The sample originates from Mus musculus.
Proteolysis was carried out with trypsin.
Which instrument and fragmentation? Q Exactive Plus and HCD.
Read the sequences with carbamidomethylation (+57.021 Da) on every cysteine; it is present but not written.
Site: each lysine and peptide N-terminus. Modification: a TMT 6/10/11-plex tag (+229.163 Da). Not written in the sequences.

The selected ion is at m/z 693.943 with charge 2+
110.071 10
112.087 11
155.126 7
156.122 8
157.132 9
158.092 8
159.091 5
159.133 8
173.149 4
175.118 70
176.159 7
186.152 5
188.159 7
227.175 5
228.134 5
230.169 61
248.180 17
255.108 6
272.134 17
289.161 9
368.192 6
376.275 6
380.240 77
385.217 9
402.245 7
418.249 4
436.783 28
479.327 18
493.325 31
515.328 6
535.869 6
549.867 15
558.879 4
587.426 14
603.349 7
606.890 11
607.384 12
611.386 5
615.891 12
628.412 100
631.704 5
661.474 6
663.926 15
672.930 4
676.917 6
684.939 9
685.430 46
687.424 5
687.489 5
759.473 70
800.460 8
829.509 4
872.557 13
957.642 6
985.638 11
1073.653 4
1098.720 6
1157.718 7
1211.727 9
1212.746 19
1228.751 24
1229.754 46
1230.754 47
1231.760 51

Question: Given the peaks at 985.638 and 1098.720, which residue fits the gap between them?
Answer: Gap of 113.082 observed, consistent with residue mass 113.084 for leucine or isoleucine (L/I).

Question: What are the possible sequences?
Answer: KGDLLLNR
P(correct): 99%

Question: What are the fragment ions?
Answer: 175.118: y1 | 289.161: y2 | 402.245: y3 | 515.328: y4 | 628.412: y5 | 800.460: y7 | 587.426: b1 | 759.473: b3 | 872.557: b4 | 436.783: b4++ | 985.638: b5 | 493.325: b5++ | 1098.720: b6 | 549.867: b6++ | 606.890: b7++ | 158.092: y1-NH3 | 272.134: y2-NH3 | 385.217: y3-NH3 | 611.386: y5-NH3 | 957.642: a5 | 684.939: precursor-H2O++ | 685.430: precursor-NH3++ | 227.175: int. LL | 228.134: int. LN | 112.087: immonium R-NH3 | 230.169: tag ion

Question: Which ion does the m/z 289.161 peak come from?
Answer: The ion y2 gives the peak at m/z 289.161; it corresponds to the last 2 residues (NR), charge 1+.

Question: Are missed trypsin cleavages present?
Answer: Cleavage did not occur after K1; the total is 1.

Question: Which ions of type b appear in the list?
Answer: b1, b3, b4, b5, b6 and b7.